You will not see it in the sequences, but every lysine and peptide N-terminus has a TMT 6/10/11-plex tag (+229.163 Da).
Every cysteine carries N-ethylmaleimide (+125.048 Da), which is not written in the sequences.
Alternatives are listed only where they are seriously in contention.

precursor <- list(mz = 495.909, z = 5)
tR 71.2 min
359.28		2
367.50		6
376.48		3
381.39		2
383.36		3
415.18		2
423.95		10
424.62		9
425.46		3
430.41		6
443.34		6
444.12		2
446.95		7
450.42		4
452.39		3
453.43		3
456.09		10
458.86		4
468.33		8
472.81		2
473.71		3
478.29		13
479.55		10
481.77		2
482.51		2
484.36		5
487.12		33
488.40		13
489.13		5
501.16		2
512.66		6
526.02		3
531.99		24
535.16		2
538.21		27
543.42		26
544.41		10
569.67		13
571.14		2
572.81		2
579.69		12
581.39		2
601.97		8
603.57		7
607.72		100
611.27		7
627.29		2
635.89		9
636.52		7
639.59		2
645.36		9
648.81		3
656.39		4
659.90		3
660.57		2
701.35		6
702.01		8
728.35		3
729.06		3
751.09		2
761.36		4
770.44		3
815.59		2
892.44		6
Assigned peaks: y3++ 423.95; y4++ 488.40; y7++ 659.90; y9+++ 531.99; y10+++ 569.67; y11+++ 607.72; y12+++ 645.36; b3 543.42; b4 656.39; b5 770.44; b8++ 579.69; b9++ 635.89; b9+++ 424.62; b10+++ 468.33; y5++ or b12-H2O+++ 538.21; b3 iso1 544.41
Peptide matches: {"AELINIHHLMVELKK": "very high"}
Modified residues: only the fixed ones
Molecular formula: C105[13C]12H198N25[15N]3O27S
Theoretical neutral mass: 2474.5016 Da
Bonds covered: 9 of 14
Protein: Vacuolar protein sorting-associated protein 52 homolog (Vps52, Q8C754)
Taxon: Mus musculus
Precursor neutral mass: 2474.509 Da

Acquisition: The sample was taken from Mus musculus. Enzymatic digestion was performed using trypsin. How were the spectra acquired? On LTQ Orbitrap Velos, using CID. Expect fragment mass errors of up to 0.5 m/z.